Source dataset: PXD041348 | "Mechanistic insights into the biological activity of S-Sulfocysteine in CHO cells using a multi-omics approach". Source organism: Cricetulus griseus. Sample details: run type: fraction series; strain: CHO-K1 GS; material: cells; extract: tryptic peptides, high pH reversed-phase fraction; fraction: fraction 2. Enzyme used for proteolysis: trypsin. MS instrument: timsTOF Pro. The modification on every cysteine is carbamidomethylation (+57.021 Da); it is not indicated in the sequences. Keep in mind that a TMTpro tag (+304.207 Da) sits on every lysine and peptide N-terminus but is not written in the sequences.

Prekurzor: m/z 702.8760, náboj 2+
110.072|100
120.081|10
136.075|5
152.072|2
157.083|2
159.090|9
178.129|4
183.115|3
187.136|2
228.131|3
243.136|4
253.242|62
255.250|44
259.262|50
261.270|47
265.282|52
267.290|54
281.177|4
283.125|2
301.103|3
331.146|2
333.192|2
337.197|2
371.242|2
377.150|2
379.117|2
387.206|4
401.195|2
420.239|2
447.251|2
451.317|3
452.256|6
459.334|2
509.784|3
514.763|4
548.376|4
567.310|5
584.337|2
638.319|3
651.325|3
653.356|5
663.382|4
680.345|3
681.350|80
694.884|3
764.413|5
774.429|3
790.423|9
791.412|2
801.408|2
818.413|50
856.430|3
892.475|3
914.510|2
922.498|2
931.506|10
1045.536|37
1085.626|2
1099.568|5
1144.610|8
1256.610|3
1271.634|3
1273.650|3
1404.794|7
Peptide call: DFNHINVEL, probability 98%
Mods: only the fixed ones
Molecular formula: C57[13C]7H98N14[15N]2O19
Monoisotopic mass: 1403.7370 Da
Error: +0.3 ppm
Backbone bonds with an ion: 8 of 8
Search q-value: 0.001
Order not fixed by the main ion series: none
Fragment ions:
| m/z | ion |
|---|---|
| 110.072 | imm. H |
| 120.081 | imm. F |
| 243.136 | y2-H2O+ |
| 401.195 | b4-NH3++ |
| 420.239 | b1+ |
| 514.763 | b6-NH3++ |
| 567.310 | b2+ |
| 653.356 | a3+ |
| 681.350 | b3+ |
| 818.413 | b4+ |
| 931.506 | b5+ |
| 1045.536 | b6+ |
| 1144.610 | b7+ |
| 1256.610 | b8-NH3+ |
| 1273.650 | b8+ |